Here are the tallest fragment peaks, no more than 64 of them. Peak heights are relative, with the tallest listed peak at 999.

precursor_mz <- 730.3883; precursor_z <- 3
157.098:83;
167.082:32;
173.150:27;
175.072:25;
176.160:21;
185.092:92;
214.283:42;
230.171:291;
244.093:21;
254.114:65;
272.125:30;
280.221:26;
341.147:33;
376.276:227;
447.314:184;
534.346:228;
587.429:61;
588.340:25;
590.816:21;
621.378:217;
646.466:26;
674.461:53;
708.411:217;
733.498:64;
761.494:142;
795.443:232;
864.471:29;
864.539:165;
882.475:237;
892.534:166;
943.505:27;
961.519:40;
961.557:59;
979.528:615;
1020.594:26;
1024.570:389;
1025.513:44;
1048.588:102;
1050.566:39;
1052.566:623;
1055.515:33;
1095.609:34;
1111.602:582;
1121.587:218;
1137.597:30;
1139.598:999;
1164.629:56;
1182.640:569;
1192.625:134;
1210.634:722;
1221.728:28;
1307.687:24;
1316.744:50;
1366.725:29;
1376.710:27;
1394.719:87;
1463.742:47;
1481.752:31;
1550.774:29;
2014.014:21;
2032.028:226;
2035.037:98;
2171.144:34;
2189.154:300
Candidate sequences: {"[TMT6plex]-K[TMT6plex]SSMC[Carbamidomethyl]SAPSSSSSAK[TMT6plex]": "99%"}
Monoisotopic mass: 2188.1436 Da | Cleavages seen: 14 of 14 | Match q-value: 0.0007 | Protein match: Protein MTSS 2 (MTSS2, Q765P7) | Position in protein: 272-286 | Organism: Homo sapiens | Precursor neutral mass: 2188.143 Da
Labelled peaks:
mz,ion
1139.598,b6
1210.634,b7
1052.566,b5
979.528,y8
1111.602,a6
1182.640,a7
1024.570,a5
2189.154,precursor
230.171,tag ion
882.475,y7
795.443,y6
534.346,y3
376.276,y1
1121.587,b6-H2O
621.378,y4
708.411,y5
447.314,y2
892.534,b4
864.539,a4
761.494,b3
1192.625,b7-H2O
185.092,internal-PS
1394.719,b9
157.098,internal-PS-CO
254.114,internal-PSS-H2O
733.498,a3
587.429,b1
674.461,b2
1463.742,b10-H2O
961.519,y8-H2O
1050.566,y9
167.082,internal-PS-H2O
1481.752,b10
1137.597,y10
272.125,internal-PSS
864.471,y7-H2O
1366.725,a9
1550.774,b11-H2O
1376.710,b9-H2O
646.466,a2
175.072,internal-SS
1307.687,b8

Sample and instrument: The material is from Homo sapiens. Sample conditions: strain: iPSC line with NKX2-1 GFP and SFTPC tdTomato reporters; material: iPSC-derived alveolar epithelial type 2 cells; genotype: doxycycline-inducible KRAS G12D in AAVS1; extract: whole proteome; tmt mix: doxycycline vs vehicle. Protease for the digest: trypsin. What were the spectra measured on? Q Exactive HF-X. Multiply charged fragments may be listed at their singly charged m/z, since the data were charge-deconvoluted.